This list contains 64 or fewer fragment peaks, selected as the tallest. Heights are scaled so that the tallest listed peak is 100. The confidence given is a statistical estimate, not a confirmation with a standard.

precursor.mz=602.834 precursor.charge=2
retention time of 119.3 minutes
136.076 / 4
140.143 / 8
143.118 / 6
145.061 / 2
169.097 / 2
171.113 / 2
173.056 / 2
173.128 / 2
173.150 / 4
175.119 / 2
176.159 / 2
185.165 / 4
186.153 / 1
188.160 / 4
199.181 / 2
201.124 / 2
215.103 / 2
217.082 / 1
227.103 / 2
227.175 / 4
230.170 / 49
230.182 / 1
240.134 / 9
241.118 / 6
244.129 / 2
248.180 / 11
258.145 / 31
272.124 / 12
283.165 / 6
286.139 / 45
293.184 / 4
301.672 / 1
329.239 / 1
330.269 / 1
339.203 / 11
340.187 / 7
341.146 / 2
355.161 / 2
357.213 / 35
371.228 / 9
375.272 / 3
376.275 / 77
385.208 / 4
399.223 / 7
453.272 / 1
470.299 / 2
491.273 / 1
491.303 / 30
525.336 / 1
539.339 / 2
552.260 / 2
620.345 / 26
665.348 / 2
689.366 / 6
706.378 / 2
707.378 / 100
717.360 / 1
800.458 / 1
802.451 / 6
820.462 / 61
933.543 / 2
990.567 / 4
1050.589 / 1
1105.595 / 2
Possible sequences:
* VDGILSEDK(+229.16) (99%)
Modifications: a TMT 6/10/11-plex tag on K9; Calculated monoisotopic mass: 1203.6550 Da; Matched intensity: 77%; Cleavages seen: 8 of 8; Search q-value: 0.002; Protein match: Napsin-A (NAPSA, O96009); Protein's organism: Homo sapiens
Explained peaks: 143.118: int(GI-CO); 145.061: int(DG-CO); 171.113: int(GI); 173.056: int(DG); 173.128: int(LS-CO); 199.181: int(IL-CO); 201.124: int(LS); 215.103: b2; 217.082: int(SE); 227.175: int(IL); 230.170: tag ion; 244.129: a3; 272.124: b3; 286.139: int(DGI); 357.213: a4; 371.228: int(GILS); 376.275: y1; 385.208: b4; 399.223: int(DGIL); 491.303: y2; 620.345: y3; 689.366: y4-H2O; 707.378: y4; 802.451: y5-H2O; 820.462: y5; 933.543: y6; 990.567: y7; 1105.595: y8

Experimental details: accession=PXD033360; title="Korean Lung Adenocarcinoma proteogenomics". Sample origin: Homo sapiens. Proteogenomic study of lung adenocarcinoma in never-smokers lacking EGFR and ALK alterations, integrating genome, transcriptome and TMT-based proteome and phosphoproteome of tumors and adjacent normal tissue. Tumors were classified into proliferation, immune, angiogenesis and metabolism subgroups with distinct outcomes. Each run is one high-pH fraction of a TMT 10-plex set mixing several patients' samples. Sample conditions: material: lung tissue; clinical group: never-smoker lung adenocarcinoma without EGFR or ALK alteration; extract: tryptic peptides, high-pH reversed-phase fraction, global proteome; fraction: 9. Proteins were cut into peptides with trypsin. Tandem mass spectra were obtained on Q Exactive by means of HCD fragmentation.